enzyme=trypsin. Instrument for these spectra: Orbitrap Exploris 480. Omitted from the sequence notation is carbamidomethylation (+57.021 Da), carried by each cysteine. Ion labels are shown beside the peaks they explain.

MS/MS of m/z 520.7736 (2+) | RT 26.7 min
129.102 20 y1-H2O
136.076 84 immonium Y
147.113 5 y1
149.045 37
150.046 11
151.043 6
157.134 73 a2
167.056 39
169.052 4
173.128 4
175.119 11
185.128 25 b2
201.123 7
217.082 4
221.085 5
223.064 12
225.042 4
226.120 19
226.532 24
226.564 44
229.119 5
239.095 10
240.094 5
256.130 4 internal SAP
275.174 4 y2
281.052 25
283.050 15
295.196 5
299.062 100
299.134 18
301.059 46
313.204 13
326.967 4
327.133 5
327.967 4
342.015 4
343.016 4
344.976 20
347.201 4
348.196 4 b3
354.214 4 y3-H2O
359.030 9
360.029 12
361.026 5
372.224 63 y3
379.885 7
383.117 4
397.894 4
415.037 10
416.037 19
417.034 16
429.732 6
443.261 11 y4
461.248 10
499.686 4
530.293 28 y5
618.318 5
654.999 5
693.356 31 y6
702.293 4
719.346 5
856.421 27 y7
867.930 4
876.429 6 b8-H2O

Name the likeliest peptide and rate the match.
ALYYSAPQK [0.99]

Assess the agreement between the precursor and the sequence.
Calc. m/z 520.7742, error -1.2 ppm.

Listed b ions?
b2 and b3.

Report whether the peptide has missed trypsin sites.
Missed sites: 0.

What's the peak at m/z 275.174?
The peak at m/z 275.174 is the ion y2, which here means the last 2 residues (QK), charge 1+.